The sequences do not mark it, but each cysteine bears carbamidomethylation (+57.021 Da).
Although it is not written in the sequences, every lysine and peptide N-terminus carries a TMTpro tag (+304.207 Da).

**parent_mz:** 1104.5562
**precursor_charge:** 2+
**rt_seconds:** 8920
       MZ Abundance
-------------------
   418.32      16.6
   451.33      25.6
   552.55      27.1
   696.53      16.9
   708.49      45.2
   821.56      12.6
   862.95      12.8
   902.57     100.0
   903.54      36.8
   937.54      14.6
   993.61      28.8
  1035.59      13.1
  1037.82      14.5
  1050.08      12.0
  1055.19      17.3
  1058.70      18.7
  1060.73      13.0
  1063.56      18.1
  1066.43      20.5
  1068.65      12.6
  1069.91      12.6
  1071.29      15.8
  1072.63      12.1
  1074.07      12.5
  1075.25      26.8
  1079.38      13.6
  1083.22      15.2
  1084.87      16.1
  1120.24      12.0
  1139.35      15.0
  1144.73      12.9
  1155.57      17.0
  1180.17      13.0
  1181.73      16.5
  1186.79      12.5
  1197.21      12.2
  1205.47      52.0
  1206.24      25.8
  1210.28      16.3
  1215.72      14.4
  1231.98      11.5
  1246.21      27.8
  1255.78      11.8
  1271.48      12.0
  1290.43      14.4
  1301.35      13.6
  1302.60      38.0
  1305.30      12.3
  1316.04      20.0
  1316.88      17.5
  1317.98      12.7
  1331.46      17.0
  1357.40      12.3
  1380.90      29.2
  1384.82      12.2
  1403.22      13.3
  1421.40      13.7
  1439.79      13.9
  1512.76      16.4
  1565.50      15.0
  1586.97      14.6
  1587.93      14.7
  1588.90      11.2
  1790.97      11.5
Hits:
1) IYDQLYDEVNMMTIR 90%
Calculated monoisotopic mass: 2207.0927 Da | Mass error: +2.3 ppm | Matched intensity: 13%
Peak identities: 418.32 is b1, 696.53 is b3, 937.54 is b5, 993.61 is y8, 1072.63 is a6, 1215.72 is b7, 1271.48 is y10, 1384.82 is y11, 1512.76 is y12, 1790.97 is y14

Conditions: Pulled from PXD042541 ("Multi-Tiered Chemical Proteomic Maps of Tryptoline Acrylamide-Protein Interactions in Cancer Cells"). The origin of the sample is Homo sapiens. Human cancer cells treated with alkynylated stereoprobes; labelled proteins enriched and analysed by multiplexed chemoproteomic LC-MS/MS on Orbitrap Fusion/Eclipse. Sample details: strain: Ramos; material: cells. Digested with trypsin. Fragmentation was carried out by CID. Fragment m/z values are accurate only to about 0.5.